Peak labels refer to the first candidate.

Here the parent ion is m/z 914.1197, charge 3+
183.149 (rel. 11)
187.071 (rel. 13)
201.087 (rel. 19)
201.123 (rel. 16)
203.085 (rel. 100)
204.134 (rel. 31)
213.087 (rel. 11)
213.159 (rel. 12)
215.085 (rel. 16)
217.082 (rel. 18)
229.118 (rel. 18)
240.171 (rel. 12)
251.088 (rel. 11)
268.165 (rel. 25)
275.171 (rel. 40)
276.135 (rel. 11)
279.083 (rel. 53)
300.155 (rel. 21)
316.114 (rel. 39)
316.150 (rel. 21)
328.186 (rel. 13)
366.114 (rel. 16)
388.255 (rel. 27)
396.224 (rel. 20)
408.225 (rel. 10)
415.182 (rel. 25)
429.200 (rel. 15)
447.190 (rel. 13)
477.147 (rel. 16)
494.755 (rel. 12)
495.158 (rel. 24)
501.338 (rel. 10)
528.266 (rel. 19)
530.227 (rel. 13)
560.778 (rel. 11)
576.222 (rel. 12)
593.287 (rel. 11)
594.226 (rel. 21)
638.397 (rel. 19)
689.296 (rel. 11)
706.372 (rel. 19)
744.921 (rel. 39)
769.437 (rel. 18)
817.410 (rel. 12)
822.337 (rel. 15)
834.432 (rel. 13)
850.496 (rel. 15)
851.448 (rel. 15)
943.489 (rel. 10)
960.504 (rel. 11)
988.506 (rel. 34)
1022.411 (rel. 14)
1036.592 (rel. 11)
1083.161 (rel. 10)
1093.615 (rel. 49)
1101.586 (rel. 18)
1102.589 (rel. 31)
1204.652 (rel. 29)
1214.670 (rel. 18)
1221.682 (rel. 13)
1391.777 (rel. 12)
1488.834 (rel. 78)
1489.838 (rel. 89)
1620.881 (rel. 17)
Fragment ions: y2 204.134, y3 275.171, y4 388.255, y5 501.338, y6 638.397, y7 769.437, y10 1036.592, y11 1093.615, y12 1221.682, y14 1391.777, y15 1488.834, y15++ 744.921, b2 279.083, b3 366.114, b4 495.158, b5 594.226, b7 822.337, b9 1022.411, y12-NH3 1204.652, b2-CH4SO 215.085, b4-H2O 477.147, b5-CH4SO 530.227, b6-H2O 689.296, a2 251.088, internal DA 187.071, internal AE 201.087, internal EV-CO 201.123, internal VI 213.159, internal SE 217.082, internal EV 229.118, internal PGI 268.165, internal IDA 300.155, internal DAE 316.114, internal SEV 316.150, internal VID 328.186, internal PGIQ 396.224, internal DAEV 415.182, internal IDAE 429.200, internal MSEV 447.190, y15 isotope 1489.838
Possible sequences:
  M(+15.99)MSEVIDAEVMPGIQGGPLMHIIAGK, medium
  MM(+15.99)SEVIDAEVMPGIQGGPLMHIIAGK, very low
Source protein: Serine hydroxymethyltransferase (glyA, Q8KC36) | Protein positions: 262-287 | Measured neutral mass: 2739.337 Da

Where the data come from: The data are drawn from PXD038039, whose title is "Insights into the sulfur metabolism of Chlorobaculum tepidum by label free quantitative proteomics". Taxonomy: Chlorobaculum tepidum TLS. The sample: material: whole cell lysate; time: 20 hours post incubation. Cleaved with trypsin. The method of fragmentation was HCD.